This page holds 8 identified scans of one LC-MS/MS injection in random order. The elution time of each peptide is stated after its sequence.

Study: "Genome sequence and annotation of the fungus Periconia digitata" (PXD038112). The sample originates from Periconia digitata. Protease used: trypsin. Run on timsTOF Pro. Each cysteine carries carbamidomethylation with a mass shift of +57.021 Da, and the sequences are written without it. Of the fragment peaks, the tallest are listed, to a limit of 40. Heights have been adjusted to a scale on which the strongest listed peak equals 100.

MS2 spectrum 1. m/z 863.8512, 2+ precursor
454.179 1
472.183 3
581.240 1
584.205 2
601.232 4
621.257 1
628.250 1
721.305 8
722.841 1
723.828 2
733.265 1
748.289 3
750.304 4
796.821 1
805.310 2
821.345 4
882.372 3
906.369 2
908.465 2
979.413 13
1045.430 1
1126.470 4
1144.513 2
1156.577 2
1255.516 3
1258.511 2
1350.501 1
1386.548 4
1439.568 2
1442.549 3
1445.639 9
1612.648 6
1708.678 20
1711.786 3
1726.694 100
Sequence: NPEMEFGTAEEDAMR 99%
Fragment annotation: 1726.694 = p | 979.413 = y9 | 1612.648 = y14 | 750.304 = y6 | 1126.470 = y10 | 601.232 = b5 | 1386.548 = y12 | 821.345 = y7 | 1255.516 = y11 | 748.289 = b6 | 472.183 = b4 | 584.205 = b5-NH3 | 906.369 = b8 | 805.310 = b7 | 454.179 = b4-H2O | 733.265 = y6-NH3 | 628.250 = y11²⁺ | 621.257 = y5 | 1350.501 = b12
Elution time: 27.6 minutes

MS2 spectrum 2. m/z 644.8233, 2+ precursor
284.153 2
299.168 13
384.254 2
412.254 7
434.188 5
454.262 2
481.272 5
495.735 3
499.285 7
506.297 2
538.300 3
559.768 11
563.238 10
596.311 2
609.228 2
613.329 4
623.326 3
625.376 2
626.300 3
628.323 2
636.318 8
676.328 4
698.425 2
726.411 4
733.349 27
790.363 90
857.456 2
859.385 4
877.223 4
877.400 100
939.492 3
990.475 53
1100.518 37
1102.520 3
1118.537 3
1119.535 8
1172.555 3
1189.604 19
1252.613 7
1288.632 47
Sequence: VAQLSGGLEGSDR 99%
Fragment annotation: 877.400 = y9 | 790.363 = y8 | 990.475 = y10 | 1100.518 = y11-H2O | 733.349 = y7 | 299.168 = b3 | 559.768 = y11²⁺ | 563.238 = y5 | 636.318 = p-NH3²⁺ | 499.285 = b5 | 412.254 = b4 | 481.272 = b5-H2O | 726.411 = b8 | 613.329 = b7 | 859.385 = y9-H2O | 676.328 = y6 | 1172.555 = y12-NH3 | 538.300 = b6-H2O | 1118.537 = y11 | 596.311 = b7-NH3
Elution time: 15.8 minutes

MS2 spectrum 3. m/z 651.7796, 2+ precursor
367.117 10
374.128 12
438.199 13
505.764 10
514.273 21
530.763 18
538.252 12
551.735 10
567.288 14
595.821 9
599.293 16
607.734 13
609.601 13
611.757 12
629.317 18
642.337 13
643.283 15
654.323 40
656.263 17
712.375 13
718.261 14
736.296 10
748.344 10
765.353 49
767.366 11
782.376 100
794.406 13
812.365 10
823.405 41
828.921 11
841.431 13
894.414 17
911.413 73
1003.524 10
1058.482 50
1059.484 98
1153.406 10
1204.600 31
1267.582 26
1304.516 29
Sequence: DEFEQSWYAK 99%
Fragment annotation: 782.376 = y6 | 911.413 = y7 | 1058.482 = y8 | 765.353 = y6-NH3 | 654.323 = y5 | 718.261 = b6-H2O | 567.288 = y4 | 374.128 = b3-H2O
Elution time: 27.1 minutes

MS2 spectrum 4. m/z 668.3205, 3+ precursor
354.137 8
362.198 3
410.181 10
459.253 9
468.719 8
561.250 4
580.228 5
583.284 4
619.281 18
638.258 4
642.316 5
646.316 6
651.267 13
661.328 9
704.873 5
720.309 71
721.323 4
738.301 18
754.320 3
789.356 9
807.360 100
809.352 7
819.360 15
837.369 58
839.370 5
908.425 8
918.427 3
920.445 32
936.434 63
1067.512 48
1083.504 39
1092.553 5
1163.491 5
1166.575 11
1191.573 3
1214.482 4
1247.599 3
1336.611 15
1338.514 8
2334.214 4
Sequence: HTDPEASVVFISTCPSGAK 99%
Fragment annotation: 807.360 = y8 | 936.434 = b9 | 837.369 = b8 | 1067.512 = y10 | 1083.504 = b10 | 920.445 = y9 | 619.281 = y6 | 738.301 = b7 | 819.360 = b8-H2O | 651.267 = b6 | 1166.575 = y11 | 410.181 = b8-H2O²⁺ | 459.253 = y5 | 789.356 = y8-H2O | 354.137 = b3 | 468.719 = b9²⁺ | 642.316 = b12²⁺ | 580.228 = b5 | 362.198 = y4 | 918.427 = b9-H2O
Elution time: 26.2 minutes

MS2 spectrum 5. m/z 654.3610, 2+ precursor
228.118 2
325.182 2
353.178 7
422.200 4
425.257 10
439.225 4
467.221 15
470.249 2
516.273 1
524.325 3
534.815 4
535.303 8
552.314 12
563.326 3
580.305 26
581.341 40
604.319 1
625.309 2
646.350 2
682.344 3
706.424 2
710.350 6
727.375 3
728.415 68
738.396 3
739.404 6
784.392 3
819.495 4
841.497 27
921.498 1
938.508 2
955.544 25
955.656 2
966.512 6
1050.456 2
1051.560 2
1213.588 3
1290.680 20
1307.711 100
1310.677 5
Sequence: [-17.0265]-QQLNIFGVIHR 99%
Fragment annotation: 1307.711 = p | 728.415 = y6 | 581.341 = y5 | 841.497 = y7 | 580.305 = b5 | 955.544 = y8 | 467.221 = b4 | 425.257 = y3 | 353.178 = b3 | 710.350 = b6-NH3 | 439.225 = a4 | 534.815 = y9²⁺ | 524.325 = y4 | 784.392 = b7 | 727.375 = b6 | 938.508 = y8-NH3 | 325.182 = a3
Elution time: 37.3 minutes

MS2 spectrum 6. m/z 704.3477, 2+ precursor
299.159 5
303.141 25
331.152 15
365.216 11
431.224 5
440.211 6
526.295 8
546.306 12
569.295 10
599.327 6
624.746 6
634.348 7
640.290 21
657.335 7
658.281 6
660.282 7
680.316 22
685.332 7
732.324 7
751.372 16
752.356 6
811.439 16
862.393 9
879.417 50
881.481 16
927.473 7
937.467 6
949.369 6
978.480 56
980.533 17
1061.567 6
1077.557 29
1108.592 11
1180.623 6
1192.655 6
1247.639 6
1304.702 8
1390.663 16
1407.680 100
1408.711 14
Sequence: CGLVVQAGEEAFK 99%
Fragment annotation: 1407.680 = p | 978.480 = y9 | 879.417 = y8 | 1077.557 = y10 | 303.141 = a3 | 680.316 = y6 | 751.372 = y7 | 365.216 = y3 | 862.393 = y8-NH3 | 657.335 = b6 | 440.211 = y8²⁺ | 1247.639 = y12
Elution time: 27.3 minutes

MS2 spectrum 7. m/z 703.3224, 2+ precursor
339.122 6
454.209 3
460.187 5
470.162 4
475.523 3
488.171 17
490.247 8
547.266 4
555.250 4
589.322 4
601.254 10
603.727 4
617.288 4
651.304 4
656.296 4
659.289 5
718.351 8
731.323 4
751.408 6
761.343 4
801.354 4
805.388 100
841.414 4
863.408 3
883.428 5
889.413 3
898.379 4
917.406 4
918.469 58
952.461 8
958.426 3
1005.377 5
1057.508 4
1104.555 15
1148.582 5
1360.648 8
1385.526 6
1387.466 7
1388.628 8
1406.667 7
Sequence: DGEWISEVIDDK 99%
Fragment annotation: 805.388 = y7 | 918.469 = y8 | 488.171 = b4 | 1104.555 = y9 | 601.254 = b5 | 490.247 = y4 | 718.351 = y6 | 470.162 = b4-H2O | 589.322 = y5 | 898.379 = b8-H2O | 617.288 = y10²⁺
Elution time: 35.8 minutes

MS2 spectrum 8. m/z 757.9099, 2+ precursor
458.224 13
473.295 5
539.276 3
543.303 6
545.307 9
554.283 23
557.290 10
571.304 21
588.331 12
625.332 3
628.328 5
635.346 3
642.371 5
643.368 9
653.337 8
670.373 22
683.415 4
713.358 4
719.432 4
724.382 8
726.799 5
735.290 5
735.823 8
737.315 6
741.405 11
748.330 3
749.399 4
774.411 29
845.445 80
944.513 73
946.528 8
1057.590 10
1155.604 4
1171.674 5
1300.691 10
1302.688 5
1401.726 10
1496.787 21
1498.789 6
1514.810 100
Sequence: LTENLVAWDIVNK 99%
Fragment annotation: 1514.810 = p | 845.445 = y7 | 944.513 = y8 | 774.411 = y6 | 554.283 = b5-NH3 | 670.373 = b6 | 571.304 = b5 | 458.224 = b4 | 588.331 = y5 | 741.405 = b7 | 1401.726 = y12 | 1057.590 = y9 | 1300.691 = y11 | 653.337 = b6-NH3 | 724.382 = b7-NH3 | 749.399 = p-NH3²⁺ | 1155.604 = b10
Elution time: 35.0 minutes